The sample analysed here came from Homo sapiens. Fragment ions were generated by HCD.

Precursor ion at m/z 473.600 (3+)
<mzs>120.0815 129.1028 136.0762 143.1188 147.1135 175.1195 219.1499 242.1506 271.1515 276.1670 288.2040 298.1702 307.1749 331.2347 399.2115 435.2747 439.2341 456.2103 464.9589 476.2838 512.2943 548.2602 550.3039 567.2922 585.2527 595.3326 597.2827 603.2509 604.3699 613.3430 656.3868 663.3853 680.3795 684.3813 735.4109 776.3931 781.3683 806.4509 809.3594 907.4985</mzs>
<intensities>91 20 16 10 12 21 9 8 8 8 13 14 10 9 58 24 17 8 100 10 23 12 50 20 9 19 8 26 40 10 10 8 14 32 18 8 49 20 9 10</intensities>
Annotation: b3 (399.2115), y6 (604.3699), b6 (684.3813), b4 (512.2943), y8 (806.4509), y1-H2O (129.1028), b5-H2O (595.3326), y7 (735.4109), b5-H2O(2+) (298.1702), y1 (147.1135), b5 (613.3430), a6 (656.3868), y9 (907.4985), b5(2+) (307.1749), y3 (331.2347), b2 (271.1515)
Suggested sequence: RNQLTAMSSVLAK
Assignment confidence: 0.99
Mods: none
Theoretical neutral mass: 1417.7711 Da
Bond coverage: 8 of 12
Protein match: Eukaryotic translation initiation factor 3 subunit A (EIF3A, Q14152)